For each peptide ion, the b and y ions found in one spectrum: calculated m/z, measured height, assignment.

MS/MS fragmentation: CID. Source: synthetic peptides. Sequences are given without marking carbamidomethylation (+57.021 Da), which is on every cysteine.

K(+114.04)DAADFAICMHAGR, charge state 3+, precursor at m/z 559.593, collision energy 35
175.119 : 2% <y1>
215.108 : 2% <b3(2+)>
220.622 : 4% <y4(2+)>
232.140 : 7% <y2>
286.142 : 8% <y5(2+)>
303.178 : 16% <y3>
358.172 : 18% <b2>
366.157 : 20% <y6(2+)>
381.674 : 3% <b6(2+)>
417.193 : 6% <b7(2+)>
422.699 : 20% <y7(2+)>
429.209 : 13% <b3>
440.236 : 32% <y4>
458.218 : 10% <y8(2+)>
473.735 : 7% <b8(2+)>
500.246 : 8% <b4>
531.752 : 41% <y9(2+)>
571.277 : 29% <y5>
589.266 : 22% <y10(2+)>
615.273 : 18% <b5>
624.784 : 38% <y11(2+)>
660.303 : 100% <y12(2+)>
687.800 : 7% <b11(2+)>
717.816 : 40% <y13(2+)>
723.319 : 10% <b12(2+)>
731.308 : 61% <y6>
751.829 : 1% <b13(2+)>
762.342 : 14% <b6>
833.379 : 31% <b7>
844.392 : 15% <y7>
915.429 : 5% <y8>
946.463 : 12% <b8>
1106.494 : 2% <b9>
1237.534 : 1% <b10>

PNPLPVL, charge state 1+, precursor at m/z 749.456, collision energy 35
212.103 : 8% <b2>
309.156 : 17% <b3>
328.223 : 48% <y3>
422.240 : 88% <b4>
441.307 : 3% <y4>
519.293 : 8% <b5>
538.360 : 100% <y5>
618.361 : 35% <b6>
652.403 : 5% <y6>

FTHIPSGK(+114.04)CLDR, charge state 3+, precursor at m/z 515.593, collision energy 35
175.119 : 15% <y1>
202.119 : 4% <y3(2+)>
249.123 : 17% <b2>
250.137 : 3% <b4(2+)>
282.134 : 8% <y4(2+)>
290.146 : 16% <y2>
298.663 : 2% <b5(2+)>
342.179 : 10% <b6(2+)>
370.690 : 4% <b7(2+)>
386.182 : 43% <b3>
403.230 : 46% <y3>
431.714 : 26% <y6(2+)>
475.230 : 13% <y7(2+)>
491.759 : 58% <b8(2+)>
499.266 : 85% <b4>
523.756 : 61% <y8(2+)>
563.261 : 95% <y4>
571.774 : 24% <b9(2+)>
580.298 : 57% <y9(2+)>
596.319 : 6% <b5>
628.316 : 13% <b10(2+)>
648.828 : 100% <y10(2+)>
683.351 : 11% <b6>
685.830 : 32% <b11(2+)>
699.351 : 33% <y11(2+)>
740.373 : 5% <b7>
805.398 : 2% <y5>
862.420 : 8% <y6>
949.452 : 6% <y7>
1046.505 : 15% <y8>

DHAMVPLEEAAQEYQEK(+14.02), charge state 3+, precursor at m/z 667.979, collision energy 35
290.171 : 8% <y2>
324.130 : 2% <b3>
326.150 : 2% <b6(2+)>
382.692 : 2% <b7(2+)>
418.230 : 13% <y3>
419.701 : 9% <y6(2+)>
447.213 : 11% <b8(2+)>
455.171 : 14% <b4>
490.738 : 4% <y8(2+)>
511.734 : 40% <b9(2+)>
547.253 : 100% <b10(2+)>
554.239 : 25% <b5>
555.259 : 8% <y9(2+)>
581.293 : 44% <y4>
582.771 : 73% <b11(2+)>
619.780 : 2% <y10(2+)>
646.801 : 33% <b12(2+)>
651.292 : 4% <b6>
710.336 : 41% <y5>
711.322 : 81% <b13(2+)>
724.849 : 9% <y12(2+)>
764.376 : 9% <b7>
774.383 : 2% <y13(2+)>
792.854 : 28% <b14(2+)>
838.394 : 49% <y6>
839.903 : 9% <y14(2+)>
856.883 : 27% <b15(2+)>
875.422 : 3% <y15(2+)>
893.419 : 13% <b8>
909.431 : 27% <y7>
921.404 : 33% <b16(2+)>
980.468 : 8% <y8>
1022.461 : 10% <b9>
1093.498 : 9% <b10>
1109.511 : 3% <y9>
1164.535 : 9% <b11>

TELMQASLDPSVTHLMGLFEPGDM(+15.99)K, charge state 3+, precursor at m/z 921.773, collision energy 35
294.148 : 3% <y2>
344.182 : 11% <b3>
475.222 : 4% <b4>
563.249 : 13% <y5>
603.281 : 5% <b5>
674.318 : 14% <b6>
692.292 : 7% <y6>
695.828 : 1% <y12(2+)>
746.352 : 5% <y13(2+)>
761.350 : 5% <b7>
812.406 : 4% <b15(2+)>
839.360 : 19% <y7>
874.434 : 8% <b8>
877.926 : 3% <b16(2+)>
887.929 : 82% <y16(2+)>
906.437 : 5% <b17(2+)>
945.442 : 45% <y17(2+)>
952.444 : 3% <y8>
962.979 : 6% <b18(2+)>
989.461 : 13% <b9>
1001.984 : 40% <y18(2+)>
1009.466 : 10% <y9>
1036.513 : 8% <b19(2+)>
1045.500 : 100% <y19(2+)>
1081.019 : 92% <y20(2+)>
1101.035 : 6% <b20(2+)>
1140.506 : 4% <y10>
1145.048 : 53% <y21(2+)>
1178.072 : 2% <b22(2+)>
1210.568 : 43% <y22(2+)>
1235.585 : 3% <b23(2+)>
1253.590 : 2% <y11>
1267.110 : 19% <y23(2+)>
1272.614 : 2% <b12>
1309.103 : 2% <b24(2+)>
1491.697 : 1% <y13>
1774.850 : 2% <y16>